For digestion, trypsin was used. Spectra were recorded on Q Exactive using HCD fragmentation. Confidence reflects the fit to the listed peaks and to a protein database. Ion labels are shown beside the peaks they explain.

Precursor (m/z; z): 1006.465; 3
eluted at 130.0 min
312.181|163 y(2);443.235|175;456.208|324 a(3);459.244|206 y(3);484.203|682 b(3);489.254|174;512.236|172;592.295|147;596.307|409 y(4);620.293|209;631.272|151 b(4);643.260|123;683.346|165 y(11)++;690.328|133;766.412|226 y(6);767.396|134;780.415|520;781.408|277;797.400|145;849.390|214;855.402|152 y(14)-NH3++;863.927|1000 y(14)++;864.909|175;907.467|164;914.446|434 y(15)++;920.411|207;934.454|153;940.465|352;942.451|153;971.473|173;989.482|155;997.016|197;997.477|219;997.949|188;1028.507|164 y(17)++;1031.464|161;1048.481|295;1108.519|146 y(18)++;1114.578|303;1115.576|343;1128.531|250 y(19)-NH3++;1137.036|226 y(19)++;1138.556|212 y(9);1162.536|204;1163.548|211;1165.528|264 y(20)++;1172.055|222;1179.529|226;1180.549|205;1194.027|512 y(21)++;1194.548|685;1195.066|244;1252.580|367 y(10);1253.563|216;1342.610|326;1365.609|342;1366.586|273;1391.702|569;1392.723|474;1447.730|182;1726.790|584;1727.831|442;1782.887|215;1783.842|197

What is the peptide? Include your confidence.
[-17.0265]-QWWFGGGC[+57.0215]DLTPTYLNQEDAVHFHR
Conf.: 99%

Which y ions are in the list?
y2, y3, y4, y6, y9, y10, y11, y14, y15, y17, y18, y19, y20 and y21.

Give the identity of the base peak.
The peak at m/z 863.927 belongs to y(14)++, i.e. the last 14 residues (PTYLNQEDAVHFHR), charge 2+.